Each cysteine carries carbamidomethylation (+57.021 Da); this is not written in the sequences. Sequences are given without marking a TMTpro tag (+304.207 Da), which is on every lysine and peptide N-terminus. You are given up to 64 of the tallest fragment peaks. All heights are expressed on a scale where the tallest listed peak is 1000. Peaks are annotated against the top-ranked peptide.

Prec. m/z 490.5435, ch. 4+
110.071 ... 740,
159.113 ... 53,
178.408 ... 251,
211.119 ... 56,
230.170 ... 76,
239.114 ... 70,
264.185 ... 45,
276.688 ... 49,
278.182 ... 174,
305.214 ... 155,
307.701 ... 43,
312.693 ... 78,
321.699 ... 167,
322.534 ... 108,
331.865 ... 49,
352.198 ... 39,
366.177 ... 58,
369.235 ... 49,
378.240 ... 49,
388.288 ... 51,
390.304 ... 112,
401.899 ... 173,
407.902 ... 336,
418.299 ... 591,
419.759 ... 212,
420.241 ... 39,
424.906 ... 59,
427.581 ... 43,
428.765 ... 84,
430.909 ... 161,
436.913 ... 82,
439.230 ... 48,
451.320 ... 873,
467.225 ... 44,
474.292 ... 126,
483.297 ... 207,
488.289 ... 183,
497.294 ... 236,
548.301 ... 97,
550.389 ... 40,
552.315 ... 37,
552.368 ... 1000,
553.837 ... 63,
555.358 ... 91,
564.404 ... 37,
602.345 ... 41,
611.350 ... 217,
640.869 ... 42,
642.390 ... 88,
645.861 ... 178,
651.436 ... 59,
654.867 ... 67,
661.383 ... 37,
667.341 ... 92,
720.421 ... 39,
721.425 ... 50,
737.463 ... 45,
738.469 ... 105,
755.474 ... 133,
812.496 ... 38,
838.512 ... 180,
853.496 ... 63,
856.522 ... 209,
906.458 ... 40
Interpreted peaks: 451.320 is y1, 552.368 is y2, 276.688 is y2^2, 651.436 is y3, 738.469 is y4, 853.496 is y5, 418.299 is b1, 555.358 is b2, 278.182 is b2^2, 642.390 is b3, 321.699 is b3^2, 755.474 is b4, 378.240 is b4^2, 856.522 is b5, 428.765 is b5^2, 497.294 is b6^2, 331.865 is b6^3, 553.837 is b7^2, 611.350 is b8^2, 407.902 is b8^3, 654.867 is b9^2, 436.913 is b9^3, 312.693 is b3-H2O^2, 737.463 is b4-H2O, 369.235 is b4-H2O^2, 838.512 is b5-H2O, 419.759 is b5-H2O^2, 488.289 is b6-H2O^2, 602.345 is b8-H2O^2, 645.861 is b9-H2O^2, 390.304 is a1, 211.119 is TH-CO internal, 239.114 is TH internal, 352.198 is LTH internal, 366.177 is HLD internal, 439.230 is HSLT internal, 467.225 is THLD internal, 110.071 is H immonium, 305.214 is whole tag
Top hit: IHSLTHLDSVTK
P(correct): 0.99
Formula: C75[13C]14H149N19[15N]4O25
Calculated monoisotopic mass: 1958.1446 Da
Matched intensity: 78%
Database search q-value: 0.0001
Measured neutral mass: 1958.145 Da
Residues whose order the peaks leave open: none

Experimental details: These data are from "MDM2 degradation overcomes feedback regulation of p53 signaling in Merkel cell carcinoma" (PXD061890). The specimen is from Homo sapiens. Protein digestion was performed with trypsin. MS instrument: Orbitrap Fusion Lumos | fragmentation: HCD.